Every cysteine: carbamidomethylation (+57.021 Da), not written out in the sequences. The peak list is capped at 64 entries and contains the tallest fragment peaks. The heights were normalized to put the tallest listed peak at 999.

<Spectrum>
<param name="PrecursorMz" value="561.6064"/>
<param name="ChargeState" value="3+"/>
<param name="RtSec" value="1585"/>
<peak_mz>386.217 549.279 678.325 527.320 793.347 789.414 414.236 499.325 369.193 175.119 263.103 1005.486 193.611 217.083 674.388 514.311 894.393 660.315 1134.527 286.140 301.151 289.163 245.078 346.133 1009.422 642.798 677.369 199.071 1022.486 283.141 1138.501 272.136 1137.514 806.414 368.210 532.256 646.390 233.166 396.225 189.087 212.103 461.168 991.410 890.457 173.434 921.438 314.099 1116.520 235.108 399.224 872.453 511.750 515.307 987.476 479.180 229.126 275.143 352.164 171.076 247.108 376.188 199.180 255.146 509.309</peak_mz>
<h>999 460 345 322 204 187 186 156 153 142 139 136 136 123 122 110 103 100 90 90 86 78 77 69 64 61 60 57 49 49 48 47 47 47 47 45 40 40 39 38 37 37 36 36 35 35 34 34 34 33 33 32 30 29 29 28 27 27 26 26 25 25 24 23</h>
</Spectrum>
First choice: KGDIIFDTDEYPNR (confidence 99%)
Elemental formula: C74H111N19O26; Calculated monoisotopic mass: 1681.7948 Da; Explained intensity: 85%; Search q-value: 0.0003; Taxon: Fusobacterium nucleatum
Ion assignments:
- y1, 175.119
- int(DT-CO), 189.087
- y3(2+), 193.611
- int(DT-H2O), 199.071
- int(PN), 212.103
- int(DT), 217.083
- int(FD-CO), 235.108
- int(DE), 245.078
- int(FD), 263.103
- y2-NH3, 272.136
- y4(2+), 275.143
- b3-H2O, 283.141
- int(GDI), 286.140
- y2, 289.163
- b3, 301.151
- y3-NH3, 369.193
- int(IFD), 376.188
- y3, 386.217
- b4-H2O, 396.225
- int(GDII), 399.224
- b4, 414.236
- int(FDTD), 479.180
- a5, 499.325
- b5-H2O, 509.309
- b5, 527.320
- y4-NH3, 532.256
- y4, 549.279
- a6, 646.390
- y5-H2O, 660.315
- b6, 674.388
- y5, 678.325
- b7, 789.414
- y6, 793.347
- b8-H2O, 872.453
- b8, 890.457
- y7, 894.393
- b9-H2O, 987.476
- y8-H2O, 991.410
- b9, 1005.486
- y8, 1009.422
- b10-H2O, 1116.520
- b10, 1134.527

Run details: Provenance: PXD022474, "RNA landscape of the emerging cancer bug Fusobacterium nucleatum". The sample was obtained from Fusobacterium nucleatum subsp. nucleatum ATCC 23726. Recorded for this sample: strain: ATCC 23726. The proteins underwent trypsin digestion. Fragmentation was carried out by HCD, with Orbitrap Fusion as the instrument.